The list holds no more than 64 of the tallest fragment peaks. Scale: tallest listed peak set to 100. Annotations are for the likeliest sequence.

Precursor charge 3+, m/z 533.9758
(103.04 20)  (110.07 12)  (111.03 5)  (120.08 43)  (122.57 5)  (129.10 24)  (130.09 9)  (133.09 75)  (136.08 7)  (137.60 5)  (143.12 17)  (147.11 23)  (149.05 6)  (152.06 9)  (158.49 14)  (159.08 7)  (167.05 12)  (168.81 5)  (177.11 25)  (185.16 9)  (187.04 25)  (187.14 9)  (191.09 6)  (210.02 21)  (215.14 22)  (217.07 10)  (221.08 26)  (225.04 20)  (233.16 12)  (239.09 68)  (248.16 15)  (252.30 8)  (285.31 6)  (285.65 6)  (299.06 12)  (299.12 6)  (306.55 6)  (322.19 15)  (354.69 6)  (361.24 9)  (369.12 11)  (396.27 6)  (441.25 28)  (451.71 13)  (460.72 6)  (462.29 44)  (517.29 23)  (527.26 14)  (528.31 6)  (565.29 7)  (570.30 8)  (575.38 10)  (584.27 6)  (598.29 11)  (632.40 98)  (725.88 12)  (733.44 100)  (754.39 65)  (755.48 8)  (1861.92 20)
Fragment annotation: y1 147.11 | y2 248.16 | y3 361.24 | y4 462.29 | y5 575.38 | y6 632.40 | y7 733.44 | b4 527.26 | b5 598.29 | b7 754.39 | y1-H2O 129.10 | y1-NH3 130.09 | a2 233.16 | a5 570.30 | internal-TG 159.08 | internal-LT-CO 187.14 | internal-LT 215.14 | Imm-H 110.07 | Imm-F 120.08
What it could be:
#1 LFHEAVGLTGITLTK - firm
Modified residues: none | Explained intensity: 47% | Cleavages seen: 10 of 14 | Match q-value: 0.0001 | Protein match: Signal recognition particle receptor FtsY (ftsY, P10121) | Protein positions: 433-447 | Observed mass: 1598.906 Da | Stretches of unproven order: L1-E4, V6-G7

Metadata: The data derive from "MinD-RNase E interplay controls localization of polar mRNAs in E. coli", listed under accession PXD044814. The specimen is from Escherichia coli. Sample conditions: strain: chi1488 (minicell-producing); material: minicells (cell poles); extract: anti-GFP pull-down of MS2-GFP-bound RNA, on-bead tryptic digest. The proteins had been digested by trypsin. Instrument = Q Exactive Plus. Fragment m/z values are singly charged equivalents where a charge could be assigned, and as recorded otherwise.